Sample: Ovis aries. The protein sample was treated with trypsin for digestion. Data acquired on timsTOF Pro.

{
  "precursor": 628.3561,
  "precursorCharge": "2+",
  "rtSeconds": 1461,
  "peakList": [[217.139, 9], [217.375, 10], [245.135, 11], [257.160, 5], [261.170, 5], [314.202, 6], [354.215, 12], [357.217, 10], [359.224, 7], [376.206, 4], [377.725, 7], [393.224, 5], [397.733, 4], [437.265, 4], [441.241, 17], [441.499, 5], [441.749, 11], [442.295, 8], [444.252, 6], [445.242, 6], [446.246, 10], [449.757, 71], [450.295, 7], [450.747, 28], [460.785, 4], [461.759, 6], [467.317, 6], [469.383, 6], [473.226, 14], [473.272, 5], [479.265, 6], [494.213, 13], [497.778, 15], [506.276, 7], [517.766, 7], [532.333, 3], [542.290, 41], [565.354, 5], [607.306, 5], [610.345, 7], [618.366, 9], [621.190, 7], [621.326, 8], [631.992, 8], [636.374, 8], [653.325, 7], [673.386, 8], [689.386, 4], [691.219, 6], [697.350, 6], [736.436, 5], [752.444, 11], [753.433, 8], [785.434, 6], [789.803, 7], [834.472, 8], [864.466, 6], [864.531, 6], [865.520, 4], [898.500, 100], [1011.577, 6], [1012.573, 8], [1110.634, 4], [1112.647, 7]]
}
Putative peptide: IMIPQKTSPLQ
Confidence in the match: high
Alternatives: none close
Mods: none
Molecular formula: C56H98N14O16S
Monoisotopic mass: 1254.7006 Da
Mass error: -2.3 ppm
Matched intensity: 43%
Neutral mass: 1254.698 Da
Stretches of unproven order: I1-M2, P4-Q5, K6-T7, P9-Q11
Fragment annotation: 217.14 is a2, 245.14 is b2, 354.22 is int. PQK, 357.22 is y3, 397.73 is b7-18(2+), 437.27 is b4-18, 441.24 is b8-18(2+), 441.75 is b8-17(2+), 444.25 is y4, 445.24 is int. QKTS, 449.76 is y8(2+), 497.78 is y9-17(2+), 673.39 is y6, 898.50 is y8, 1011.58 is y9